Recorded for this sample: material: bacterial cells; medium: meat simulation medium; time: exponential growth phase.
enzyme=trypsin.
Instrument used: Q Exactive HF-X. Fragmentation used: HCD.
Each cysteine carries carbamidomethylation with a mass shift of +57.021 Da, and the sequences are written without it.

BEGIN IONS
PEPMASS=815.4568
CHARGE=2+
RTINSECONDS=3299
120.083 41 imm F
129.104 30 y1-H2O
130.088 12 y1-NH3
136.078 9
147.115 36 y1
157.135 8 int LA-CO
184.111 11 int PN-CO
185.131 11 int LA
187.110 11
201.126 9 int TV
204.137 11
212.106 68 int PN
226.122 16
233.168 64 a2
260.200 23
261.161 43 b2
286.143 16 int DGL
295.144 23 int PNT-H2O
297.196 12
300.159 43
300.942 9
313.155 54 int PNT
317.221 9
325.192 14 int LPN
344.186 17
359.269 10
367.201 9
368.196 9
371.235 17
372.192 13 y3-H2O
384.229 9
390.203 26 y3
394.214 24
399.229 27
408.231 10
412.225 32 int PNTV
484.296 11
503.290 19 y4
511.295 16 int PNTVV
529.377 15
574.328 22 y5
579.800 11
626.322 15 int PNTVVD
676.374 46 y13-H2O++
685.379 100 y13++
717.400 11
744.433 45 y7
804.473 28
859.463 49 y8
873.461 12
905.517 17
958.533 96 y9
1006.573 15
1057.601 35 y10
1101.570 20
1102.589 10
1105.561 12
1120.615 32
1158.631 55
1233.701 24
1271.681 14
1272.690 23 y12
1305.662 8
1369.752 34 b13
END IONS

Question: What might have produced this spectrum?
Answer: FLPNTVVDGLAIENK (almost certain)
Probably mixed in: RVDLPYEIDGIVIK, charge 2, m/z 815.48; its peaks: y2 260.200, y3 359.269, b4 484.296, y5 529.377, b7 873.461, b9 1101.570, b11 1271.681